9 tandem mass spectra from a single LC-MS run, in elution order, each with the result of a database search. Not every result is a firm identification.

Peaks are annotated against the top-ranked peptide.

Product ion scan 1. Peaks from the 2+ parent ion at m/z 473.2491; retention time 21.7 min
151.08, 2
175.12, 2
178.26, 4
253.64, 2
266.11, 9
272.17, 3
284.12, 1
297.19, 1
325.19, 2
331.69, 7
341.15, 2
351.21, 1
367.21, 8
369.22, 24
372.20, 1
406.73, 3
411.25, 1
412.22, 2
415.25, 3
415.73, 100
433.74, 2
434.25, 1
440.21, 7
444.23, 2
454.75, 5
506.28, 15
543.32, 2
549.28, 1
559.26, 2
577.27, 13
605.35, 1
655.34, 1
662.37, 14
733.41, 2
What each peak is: 175.12 y1, 272.17 y2, 369.22 y3, 506.28 y4, 253.64 y4++, 605.35 y5, 662.37 y6, 331.69 y6++, 733.41 y7, 367.21 y7++, 415.73 y8++, 284.12 b3, 341.15 b4, 440.21 b5, 577.27 b6, 351.21 y3-H2O, 266.11 b3-H2O, 559.26 b6-H2O, 412.22 a5, 549.28 a6, 325.19 internal PAGV
Match: DPAGVHPPR
Posterior probability: 0.99
Matched intensity: 89%; Neutral mass: 944.484 Da; Residues the ladder does not order: none

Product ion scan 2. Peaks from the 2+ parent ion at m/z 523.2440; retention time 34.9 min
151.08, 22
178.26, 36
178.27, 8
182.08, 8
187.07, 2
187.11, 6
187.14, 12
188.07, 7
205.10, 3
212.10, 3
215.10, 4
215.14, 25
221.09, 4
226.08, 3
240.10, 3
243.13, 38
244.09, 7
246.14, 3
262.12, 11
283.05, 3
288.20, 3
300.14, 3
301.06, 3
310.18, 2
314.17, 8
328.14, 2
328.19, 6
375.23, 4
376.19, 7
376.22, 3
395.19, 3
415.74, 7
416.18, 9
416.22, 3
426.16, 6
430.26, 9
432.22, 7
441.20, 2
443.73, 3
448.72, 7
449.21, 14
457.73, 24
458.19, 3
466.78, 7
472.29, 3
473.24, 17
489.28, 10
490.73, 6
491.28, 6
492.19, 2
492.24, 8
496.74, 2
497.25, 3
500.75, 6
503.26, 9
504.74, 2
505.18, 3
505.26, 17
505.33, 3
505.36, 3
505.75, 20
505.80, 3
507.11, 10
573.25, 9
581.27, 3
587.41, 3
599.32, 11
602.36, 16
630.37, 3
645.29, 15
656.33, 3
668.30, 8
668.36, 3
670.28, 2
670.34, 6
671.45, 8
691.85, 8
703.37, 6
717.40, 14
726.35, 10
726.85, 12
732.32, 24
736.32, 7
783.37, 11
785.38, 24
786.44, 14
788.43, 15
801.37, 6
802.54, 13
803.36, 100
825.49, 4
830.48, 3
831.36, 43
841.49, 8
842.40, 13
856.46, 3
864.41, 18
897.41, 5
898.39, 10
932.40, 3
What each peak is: 182.08 y1, 310.18 y2, 473.24 y3, 645.29 y5, 732.32 y6, 803.36 y7, 932.40 y8, 243.13 b2, 314.17 b3, 573.25 b6, 736.32 b7, 864.41 b8, 458.19 y8-NH3++, 215.14 a2
Match: LEASGDYKY
Posterior probability: 0.99
Matched intensity: 29%; Neutral mass: 1044.473 Da; Residues the ladder does not order: G5-D6

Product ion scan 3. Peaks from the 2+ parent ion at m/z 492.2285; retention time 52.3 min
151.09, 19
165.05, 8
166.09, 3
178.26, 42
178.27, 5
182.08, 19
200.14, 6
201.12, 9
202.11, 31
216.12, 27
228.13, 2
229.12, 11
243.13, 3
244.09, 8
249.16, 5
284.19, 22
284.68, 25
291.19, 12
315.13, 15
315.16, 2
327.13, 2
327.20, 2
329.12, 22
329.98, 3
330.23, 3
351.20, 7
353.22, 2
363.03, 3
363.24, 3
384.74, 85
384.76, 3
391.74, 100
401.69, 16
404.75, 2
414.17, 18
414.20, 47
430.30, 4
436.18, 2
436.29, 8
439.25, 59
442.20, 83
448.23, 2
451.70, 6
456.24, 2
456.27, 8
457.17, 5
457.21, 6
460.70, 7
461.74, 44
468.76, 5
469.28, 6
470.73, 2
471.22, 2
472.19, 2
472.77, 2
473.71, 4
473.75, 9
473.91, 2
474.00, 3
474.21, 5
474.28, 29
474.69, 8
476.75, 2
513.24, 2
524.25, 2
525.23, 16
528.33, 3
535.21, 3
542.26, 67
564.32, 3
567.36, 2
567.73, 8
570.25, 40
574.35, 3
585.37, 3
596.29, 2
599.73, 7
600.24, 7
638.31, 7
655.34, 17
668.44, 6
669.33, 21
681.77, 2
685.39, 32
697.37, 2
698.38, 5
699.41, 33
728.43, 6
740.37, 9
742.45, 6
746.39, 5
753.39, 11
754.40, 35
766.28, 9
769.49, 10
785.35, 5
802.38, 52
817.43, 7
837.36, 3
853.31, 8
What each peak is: 182.08 y1, 329.12 y2, 442.20 y3, 513.24 y4, 669.33 y6, 740.37 y7, 244.09 b2, 315.13 b3, 414.20 b4, 471.22 b5, 542.26 b6, 655.34 b7, 802.38 b8, 524.25 b6-H2O, 525.23 b6-NH3, 638.31 b7-NH3, 785.35 b8-NH3, 228.13 internal AVG
Match: NEAVGALM[Oxidation]Y
Posterior probability: 0.99
Matched intensity: 29%; Neutral mass: 982.442 Da; Residues the ladder does not order: N1-E2

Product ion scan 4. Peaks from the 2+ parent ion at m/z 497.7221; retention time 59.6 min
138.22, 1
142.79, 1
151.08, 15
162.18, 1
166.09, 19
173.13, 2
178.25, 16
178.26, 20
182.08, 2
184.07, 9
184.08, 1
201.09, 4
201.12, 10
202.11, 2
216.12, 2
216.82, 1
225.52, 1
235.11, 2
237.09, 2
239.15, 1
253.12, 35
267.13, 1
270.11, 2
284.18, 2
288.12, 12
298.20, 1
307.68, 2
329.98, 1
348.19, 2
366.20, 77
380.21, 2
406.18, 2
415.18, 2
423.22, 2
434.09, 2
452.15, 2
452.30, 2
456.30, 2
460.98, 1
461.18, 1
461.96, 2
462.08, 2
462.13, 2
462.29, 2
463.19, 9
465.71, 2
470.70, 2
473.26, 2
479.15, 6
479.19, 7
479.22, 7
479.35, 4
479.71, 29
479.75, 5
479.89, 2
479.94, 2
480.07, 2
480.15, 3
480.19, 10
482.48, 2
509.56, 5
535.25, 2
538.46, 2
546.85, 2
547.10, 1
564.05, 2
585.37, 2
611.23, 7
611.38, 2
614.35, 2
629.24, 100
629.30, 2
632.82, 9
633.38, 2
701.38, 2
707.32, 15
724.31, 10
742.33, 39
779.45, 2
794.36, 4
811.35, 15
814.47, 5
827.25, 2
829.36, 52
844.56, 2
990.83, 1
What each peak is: 166.09 y1, 253.12 y2, 366.20 y3, 707.32 y6, 794.36 y7, 201.09 b2, 288.12 b3, 629.24 b6, 742.33 b7, 829.36 b8, 235.11 y2-H2O, 348.19 y3-H2O, 270.11 b3-H2O, 611.23 b6-H2O, 724.31 b7-H2O, 811.35 b8-H2O, 173.13 internal LS-CO, 201.12 internal LS
Match: AESPDELSF
Posterior probability: 0.99
Matched intensity: 63%; Neutral mass: 993.430 Da; Residues the ladder does not order: A1-E2, P4-E6

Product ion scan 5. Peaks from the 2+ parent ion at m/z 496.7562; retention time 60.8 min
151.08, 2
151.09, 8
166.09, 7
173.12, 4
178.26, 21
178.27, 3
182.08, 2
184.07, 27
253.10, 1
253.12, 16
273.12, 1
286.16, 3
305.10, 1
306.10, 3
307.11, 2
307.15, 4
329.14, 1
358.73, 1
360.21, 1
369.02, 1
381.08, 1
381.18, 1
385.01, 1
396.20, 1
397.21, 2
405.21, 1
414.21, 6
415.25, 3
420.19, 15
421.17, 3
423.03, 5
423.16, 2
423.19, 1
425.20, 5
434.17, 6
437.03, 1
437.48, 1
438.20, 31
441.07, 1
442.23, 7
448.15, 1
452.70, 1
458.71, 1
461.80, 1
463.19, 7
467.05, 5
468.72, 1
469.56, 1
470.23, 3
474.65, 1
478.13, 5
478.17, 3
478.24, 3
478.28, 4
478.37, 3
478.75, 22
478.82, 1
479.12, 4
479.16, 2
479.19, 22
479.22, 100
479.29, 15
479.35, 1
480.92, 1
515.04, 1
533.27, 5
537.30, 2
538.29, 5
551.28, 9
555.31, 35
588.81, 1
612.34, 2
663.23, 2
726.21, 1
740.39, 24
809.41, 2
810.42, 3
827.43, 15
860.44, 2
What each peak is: 166.09 y1, 253.12 y2, 381.18 y3, 438.20 y4, 551.28 y5, 329.14 b3, 442.23 b4, 555.31 b5, 612.34 b6, 740.39 b7, 827.43 b8, 420.19 y4-H2O, 421.17 y4-NH3, 533.27 y5-H2O, 425.20 b4-NH3, 537.30 b5-H2O, 538.29 b5-NH3, 809.41 b8-H2O, 273.12 internal GQS
Match: QEALIGQSF
Posterior probability: 0.99
Matched intensity: 36%; Neutral mass: 991.498 Da; Residues the ladder does not order: Q1-A3

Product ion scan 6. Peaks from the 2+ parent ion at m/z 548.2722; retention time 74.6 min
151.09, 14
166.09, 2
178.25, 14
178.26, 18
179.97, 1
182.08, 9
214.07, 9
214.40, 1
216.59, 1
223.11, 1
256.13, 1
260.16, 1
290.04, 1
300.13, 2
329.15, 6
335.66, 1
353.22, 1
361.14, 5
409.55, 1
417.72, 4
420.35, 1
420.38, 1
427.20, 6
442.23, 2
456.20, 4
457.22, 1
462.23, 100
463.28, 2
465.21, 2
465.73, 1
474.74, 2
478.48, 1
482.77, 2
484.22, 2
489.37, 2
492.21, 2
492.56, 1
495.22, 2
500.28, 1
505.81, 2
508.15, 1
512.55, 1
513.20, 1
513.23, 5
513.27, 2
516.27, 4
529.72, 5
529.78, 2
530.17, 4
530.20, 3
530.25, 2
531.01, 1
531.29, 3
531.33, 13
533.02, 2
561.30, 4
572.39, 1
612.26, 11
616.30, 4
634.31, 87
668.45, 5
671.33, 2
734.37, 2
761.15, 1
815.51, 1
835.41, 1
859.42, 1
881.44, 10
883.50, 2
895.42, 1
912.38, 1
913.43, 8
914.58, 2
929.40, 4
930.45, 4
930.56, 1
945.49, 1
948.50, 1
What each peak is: 166.09 y1, 462.23 y4, 561.30 y5, 634.31 b5, 859.42 b7, 930.45 b8, 616.30 b5-H2O, 913.43 b8-NH3
Match: EEYLVPQAF
Posterior probability: 0.95
Matched intensity: 48%; Neutral mass: 1094.530 Da; Residues the ladder does not order: E1-L4, P6-Q7

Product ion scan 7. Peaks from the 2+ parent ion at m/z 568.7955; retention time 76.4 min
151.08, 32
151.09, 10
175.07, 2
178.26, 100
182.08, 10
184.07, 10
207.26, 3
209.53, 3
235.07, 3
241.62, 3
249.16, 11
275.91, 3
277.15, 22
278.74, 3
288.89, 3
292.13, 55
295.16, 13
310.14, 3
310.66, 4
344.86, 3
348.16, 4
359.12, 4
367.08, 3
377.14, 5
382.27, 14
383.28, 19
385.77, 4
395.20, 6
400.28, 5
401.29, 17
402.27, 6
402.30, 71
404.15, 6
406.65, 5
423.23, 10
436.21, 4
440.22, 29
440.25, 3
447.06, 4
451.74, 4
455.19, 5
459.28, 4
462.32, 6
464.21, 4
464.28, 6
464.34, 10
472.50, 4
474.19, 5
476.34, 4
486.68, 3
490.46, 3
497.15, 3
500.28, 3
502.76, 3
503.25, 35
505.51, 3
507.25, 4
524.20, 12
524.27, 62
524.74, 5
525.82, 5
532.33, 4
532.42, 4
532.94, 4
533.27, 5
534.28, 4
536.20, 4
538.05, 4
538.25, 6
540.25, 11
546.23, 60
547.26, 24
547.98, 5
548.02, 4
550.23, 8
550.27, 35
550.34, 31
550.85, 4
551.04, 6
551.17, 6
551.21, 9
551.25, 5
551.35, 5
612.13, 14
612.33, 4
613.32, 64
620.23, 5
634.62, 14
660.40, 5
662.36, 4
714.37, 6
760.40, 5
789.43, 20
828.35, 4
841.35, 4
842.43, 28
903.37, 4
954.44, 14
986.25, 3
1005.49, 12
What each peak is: 295.16 y2, 423.23 y3, 524.27 y4, 613.32 b5, 714.37 b6, 842.43 b7, 1005.49 b8, 277.15 y2-H2O, 507.25 y4-NH3
Match: QEELITQYL
Posterior probability: 0.80
Other possibilities: something else (prob. 0.20)
Neutral mass: 1135.576 Da

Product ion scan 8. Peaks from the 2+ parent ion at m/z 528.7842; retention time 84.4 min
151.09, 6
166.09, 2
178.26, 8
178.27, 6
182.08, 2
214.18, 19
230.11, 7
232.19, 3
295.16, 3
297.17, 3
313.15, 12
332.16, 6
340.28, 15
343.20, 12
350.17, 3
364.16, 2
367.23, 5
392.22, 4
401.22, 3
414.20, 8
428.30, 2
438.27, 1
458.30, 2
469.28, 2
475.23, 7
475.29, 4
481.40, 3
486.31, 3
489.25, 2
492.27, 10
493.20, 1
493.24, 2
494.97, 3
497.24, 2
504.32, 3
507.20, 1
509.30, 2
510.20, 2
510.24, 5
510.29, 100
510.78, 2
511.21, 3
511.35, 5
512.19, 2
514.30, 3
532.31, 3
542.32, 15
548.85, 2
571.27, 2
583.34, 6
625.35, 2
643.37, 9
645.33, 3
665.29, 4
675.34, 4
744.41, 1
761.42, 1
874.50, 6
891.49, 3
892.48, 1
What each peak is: 166.09 y1, 313.15 y2, 414.20 y3, 542.32 b5, 643.37 b6, 744.41 b7, 891.49 b8, 497.24 y4-H2O, 625.35 b6-H2O
Match: IETVVTTFF
Posterior probability: 0.90
Matched intensity: 15%; Neutral mass: 1055.554 Da; Residues the ladder does not order: I1-V5

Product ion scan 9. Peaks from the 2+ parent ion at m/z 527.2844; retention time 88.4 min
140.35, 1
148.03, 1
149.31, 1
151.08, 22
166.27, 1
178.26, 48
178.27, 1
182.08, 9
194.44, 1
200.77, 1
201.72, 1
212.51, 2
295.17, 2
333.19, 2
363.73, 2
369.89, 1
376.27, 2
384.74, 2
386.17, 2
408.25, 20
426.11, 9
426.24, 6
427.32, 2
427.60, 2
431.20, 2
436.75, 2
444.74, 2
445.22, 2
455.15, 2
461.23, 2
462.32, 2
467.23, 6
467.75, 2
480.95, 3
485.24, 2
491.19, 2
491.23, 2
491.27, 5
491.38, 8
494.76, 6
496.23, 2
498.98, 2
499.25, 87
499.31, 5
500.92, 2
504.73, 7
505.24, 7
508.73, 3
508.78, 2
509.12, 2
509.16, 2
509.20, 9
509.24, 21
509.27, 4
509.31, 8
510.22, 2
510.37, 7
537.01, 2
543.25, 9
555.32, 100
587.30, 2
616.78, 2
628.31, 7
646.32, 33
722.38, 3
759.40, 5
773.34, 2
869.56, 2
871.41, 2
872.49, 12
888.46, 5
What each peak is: 182.08 y1, 295.17 y2, 408.25 y3, 555.32 y4, 499.25 b6, 646.32 b7, 759.40 b8, 872.49 b9, 628.31 b7-H2O
Match: AAASPTFLLY
Posterior probability: 0.90
Matched intensity: 50%; Neutral mass: 1052.554 Da; Residues the ladder does not order: A1-T6

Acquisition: The sample derives from Homo sapiens. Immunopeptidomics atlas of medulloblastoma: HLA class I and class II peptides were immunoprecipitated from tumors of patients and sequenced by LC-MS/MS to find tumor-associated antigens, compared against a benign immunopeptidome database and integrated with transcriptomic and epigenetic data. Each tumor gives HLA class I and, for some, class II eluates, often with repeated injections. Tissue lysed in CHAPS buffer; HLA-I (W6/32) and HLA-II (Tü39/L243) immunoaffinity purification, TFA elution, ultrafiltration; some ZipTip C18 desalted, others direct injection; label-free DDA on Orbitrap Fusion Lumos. Sample conditions: material: brain tumor tissue; clinical group: medulloblastoma; extract: HLA class I immunoprecipitation (W6/32). The workflow contained no protease digestion step. Recorded with CID fragmentation (instrument: Orbitrap Fusion Lumos).